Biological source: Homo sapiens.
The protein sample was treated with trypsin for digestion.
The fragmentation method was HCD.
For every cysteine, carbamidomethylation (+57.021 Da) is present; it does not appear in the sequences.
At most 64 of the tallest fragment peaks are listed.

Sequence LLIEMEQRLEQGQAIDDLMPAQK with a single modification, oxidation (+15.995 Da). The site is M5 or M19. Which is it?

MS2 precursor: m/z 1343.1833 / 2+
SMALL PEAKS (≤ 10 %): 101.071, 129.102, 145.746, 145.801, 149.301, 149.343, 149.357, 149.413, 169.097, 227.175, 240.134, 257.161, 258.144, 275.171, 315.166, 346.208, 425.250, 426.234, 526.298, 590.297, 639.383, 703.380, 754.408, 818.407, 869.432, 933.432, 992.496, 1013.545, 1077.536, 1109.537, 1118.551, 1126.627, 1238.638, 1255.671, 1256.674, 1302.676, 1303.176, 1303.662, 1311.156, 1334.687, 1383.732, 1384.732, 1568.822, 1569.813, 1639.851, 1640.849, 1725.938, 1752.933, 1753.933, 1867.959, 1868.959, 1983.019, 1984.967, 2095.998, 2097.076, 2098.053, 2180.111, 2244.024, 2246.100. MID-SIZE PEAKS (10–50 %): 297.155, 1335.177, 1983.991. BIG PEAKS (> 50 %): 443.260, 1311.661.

Compatible with y6 at 703.380, y7 at 818.407 and b10 at 1255.671: M19. Not compatible: M5. LLIEMEQRLEQGQAIDDLM[+15.9949]PAQK, modified at M19.

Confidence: 99%
Annotated peaks: y4 (443.260) | PAQ internal (297.155) | b16+i (1868.959) | y6 (703.380) | b10+i (1256.674) | y2 (275.171) | y2-NH3 (258.144) | y7 (818.407) | b10 (1255.671) | y5-CH4SO (526.298) | b11+i (1384.732) | y6-CH4SO (639.383) | y7-CH4SO (754.408) | y5 (590.297) | b13+i (1569.813) | b11 (1383.732) | y2-H2O (257.161) | b16 (1867.959) | b14+i (1640.849) | y8 (933.432) | b8 (1013.545) | b13 (1568.822) | b2 (227.175) | y4-NH3 (426.234) | b15 (1752.933) | y1-H2O (129.102) | y8-CH4SO (869.432) | y4-H2O (425.250) | y3 (346.208) | b10-NH3 (1238.638) | b9 (1126.627) | b14 (1639.851) | imm Q (101.071)